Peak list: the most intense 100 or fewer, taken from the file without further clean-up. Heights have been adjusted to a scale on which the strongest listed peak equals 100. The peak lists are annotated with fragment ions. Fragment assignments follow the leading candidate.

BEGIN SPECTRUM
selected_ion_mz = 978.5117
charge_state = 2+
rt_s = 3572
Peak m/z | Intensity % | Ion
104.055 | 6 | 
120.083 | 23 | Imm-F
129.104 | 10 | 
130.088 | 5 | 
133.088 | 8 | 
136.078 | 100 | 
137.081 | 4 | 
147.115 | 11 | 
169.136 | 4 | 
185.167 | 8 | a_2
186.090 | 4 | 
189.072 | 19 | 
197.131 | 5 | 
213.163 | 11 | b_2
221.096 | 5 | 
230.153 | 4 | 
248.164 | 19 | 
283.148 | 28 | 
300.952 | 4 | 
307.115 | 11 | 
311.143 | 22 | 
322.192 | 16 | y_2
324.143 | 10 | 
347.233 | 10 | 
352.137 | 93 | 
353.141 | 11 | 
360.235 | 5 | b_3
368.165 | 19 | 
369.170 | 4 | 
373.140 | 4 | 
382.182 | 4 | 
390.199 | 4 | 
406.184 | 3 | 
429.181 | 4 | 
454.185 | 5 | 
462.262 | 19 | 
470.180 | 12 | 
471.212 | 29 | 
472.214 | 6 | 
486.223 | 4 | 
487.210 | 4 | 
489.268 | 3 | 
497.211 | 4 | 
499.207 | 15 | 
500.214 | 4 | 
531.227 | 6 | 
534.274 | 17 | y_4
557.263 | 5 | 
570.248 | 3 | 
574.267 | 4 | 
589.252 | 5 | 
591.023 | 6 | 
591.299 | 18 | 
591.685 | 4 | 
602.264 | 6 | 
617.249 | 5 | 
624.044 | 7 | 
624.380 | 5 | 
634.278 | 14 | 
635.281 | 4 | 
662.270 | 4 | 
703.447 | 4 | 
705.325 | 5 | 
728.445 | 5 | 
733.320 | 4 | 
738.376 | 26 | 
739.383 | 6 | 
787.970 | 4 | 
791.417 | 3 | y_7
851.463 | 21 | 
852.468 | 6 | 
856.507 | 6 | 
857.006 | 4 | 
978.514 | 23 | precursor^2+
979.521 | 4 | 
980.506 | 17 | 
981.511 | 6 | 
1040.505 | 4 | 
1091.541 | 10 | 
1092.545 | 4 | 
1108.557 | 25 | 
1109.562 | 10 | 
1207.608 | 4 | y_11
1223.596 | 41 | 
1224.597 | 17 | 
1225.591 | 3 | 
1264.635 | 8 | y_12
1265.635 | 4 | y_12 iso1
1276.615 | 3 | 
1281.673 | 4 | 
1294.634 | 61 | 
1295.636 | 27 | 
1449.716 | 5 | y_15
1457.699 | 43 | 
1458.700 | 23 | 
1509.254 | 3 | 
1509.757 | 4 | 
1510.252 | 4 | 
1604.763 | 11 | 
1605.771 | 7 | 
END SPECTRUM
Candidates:
* IVFFGGAGVSTESGIPDFR: 85%
* IVFFGGAGVSTESIGPDFR: 5%
Modifications: none | Formula: C90H134N22O27 | Monoisotopic mass: 1954.9789 Da | Error: +15.3 ppm | Share of listed intensity explained: 11% | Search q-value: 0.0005 | Stretches of unproven order: I1-V2, G5-A7, V9-E12, S13-I15, P16-D17, F18-R19
Apparently also in the isolation window: MGYFYADQELFEDVTK, 2+, precursor 978.45. Ions: y_1 147.115, b_2 189.072, y_2 248.164, y_3 347.233, b_3 352.137, y_4 462.262, b_4 499.207, b_5 662.270, y_6 738.376, y_7 851.463, y_8 980.506, y_10 1223.596, y_11 1294.634, y_12 1457.699, y_13 1604.763

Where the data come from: The proteins underwent trypsin digestion. Measured on Q Exactive HF-X (HCD).